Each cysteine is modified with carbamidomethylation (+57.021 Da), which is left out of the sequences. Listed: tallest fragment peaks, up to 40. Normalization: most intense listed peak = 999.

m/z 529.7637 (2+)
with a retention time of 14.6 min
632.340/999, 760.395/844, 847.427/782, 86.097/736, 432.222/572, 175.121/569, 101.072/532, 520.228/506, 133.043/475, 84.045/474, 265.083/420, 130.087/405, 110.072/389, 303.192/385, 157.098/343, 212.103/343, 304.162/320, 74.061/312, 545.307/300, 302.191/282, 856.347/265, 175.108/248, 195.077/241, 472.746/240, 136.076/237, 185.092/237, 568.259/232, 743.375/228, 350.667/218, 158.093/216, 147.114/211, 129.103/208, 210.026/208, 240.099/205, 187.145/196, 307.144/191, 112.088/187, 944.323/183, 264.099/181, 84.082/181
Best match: NPSQSLQER (99%)
Modified residues: none; Monoisotopic mass: 1057.5152 Da; Backbone bonds with an ion: 8 of 8; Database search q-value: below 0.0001; Source protein: YEATS domain-containing protein (FUG_LOCUS133133, A0A4E9D6L7); Residues: 119-127; Protein's organism: Gibberella zeae
Peaks accounted for:
632.340/999 = y5, 760.395/844 = y6, 847.427/782 = y7, 86.097/736 = imm. L/I, 432.222/572 = y3, 175.121/569 = y1, 101.072/532 = imm. Q, 520.228/506 = ?, 133.043/475 = ?, 84.045/474 = imm. E-H2O, 265.083/420 = ?, 130.087/405 = ?, 110.072/389 = ?, 303.192/385 = ?, 157.098/343 = int PS-CO, 212.103/343 = b2, 304.162/320 = y2, 74.061/312 = ?, 545.307/300 = y4, 302.191/282 = ?, 856.347/265 = ?, 175.108/248 = ?, 195.077/241 = b2-NH3, 472.746/240 = y8²⁺, 136.076/237 = ?, 185.092/237 = int PS, 568.259/232 = ?, 743.375/228 = y6-NH3, 350.667/218 = ?, 158.093/216 = y1-NH3, 147.114/211 = ?, 129.103/208 = ?, 210.026/208 = ?, 240.099/205 = ?, 187.145/196 = ?, 307.144/191 = ?, 112.088/187 = imm. R-NH3, 944.323/183 = ?, 264.099/181 = ?, 84.082/181 = ?

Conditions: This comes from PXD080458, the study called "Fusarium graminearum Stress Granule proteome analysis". Organism of origin: Fusarium graminearum. Recorded for this sample: extract: stress granule-enriched fraction. Digestion was done with trypsin. For these measurements the instrument was Q Exactive.